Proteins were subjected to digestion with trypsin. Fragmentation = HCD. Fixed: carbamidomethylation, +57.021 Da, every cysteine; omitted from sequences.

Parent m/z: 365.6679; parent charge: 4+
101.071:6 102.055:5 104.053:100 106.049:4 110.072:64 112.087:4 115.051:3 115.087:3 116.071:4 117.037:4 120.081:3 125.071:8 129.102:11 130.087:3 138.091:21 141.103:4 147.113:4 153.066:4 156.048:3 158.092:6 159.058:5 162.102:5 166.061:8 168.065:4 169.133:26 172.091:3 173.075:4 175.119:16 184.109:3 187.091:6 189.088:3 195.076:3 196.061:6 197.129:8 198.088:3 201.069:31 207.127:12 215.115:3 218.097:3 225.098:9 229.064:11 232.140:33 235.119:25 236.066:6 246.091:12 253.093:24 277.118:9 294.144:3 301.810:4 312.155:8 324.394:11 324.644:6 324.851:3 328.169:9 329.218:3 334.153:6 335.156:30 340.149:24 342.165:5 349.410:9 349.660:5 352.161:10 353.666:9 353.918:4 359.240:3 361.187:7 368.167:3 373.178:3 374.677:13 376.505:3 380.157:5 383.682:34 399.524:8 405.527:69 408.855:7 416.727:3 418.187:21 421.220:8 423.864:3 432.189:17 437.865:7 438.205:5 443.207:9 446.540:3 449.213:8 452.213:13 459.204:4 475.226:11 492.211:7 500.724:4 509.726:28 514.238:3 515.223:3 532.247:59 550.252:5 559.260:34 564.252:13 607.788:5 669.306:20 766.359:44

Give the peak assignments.
y1 +R at 175.119; y2 +G at 232.140; y3 +E at 361.187; y5 +GG at 475.226; y6 +G at 532.247; y7 +H at 669.306; y7 2+ at 335.156; y8 +P at 766.359; y8 2+ at 383.682; y9 2+ +H at 452.213; y9 3+ at 301.810; y10 2+ +D at 509.726; y10 3+ at 340.149; y11 2+ +V at 559.260; y11 3+ at 373.178; y12 2+ +P at 607.788; y12 3+ at 405.527; b2 +MN at 246.091; y1-NH3 at 158.092; y2-NH3 at 215.115; y3-H2O 2+ at 172.091; y6-H2O at 514.238; y6-NH3 at 515.223; y8-H2O 2+ at 374.677; y9-H2O 2+ at 443.207; y10-H2O 2+ at 500.724; y11-H2O 2+ at 550.252; b2-NH3 at 229.064; a2 at 218.097; internal GG at 115.051; internal PV-CO at 169.133; internal PV at 197.129; internal DH-CO at 225.098; internal HP at 235.119; internal DH at 253.093; internal PVD at 312.155; internal VDH at 352.161; internal PVDH at 449.213; imm(E) at 102.055; imm(M) at 104.053; imm(H) at 110.072; imm(R-NH3) at 112.087

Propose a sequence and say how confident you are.
#1 MNPVDHPHGGGEGR: 99%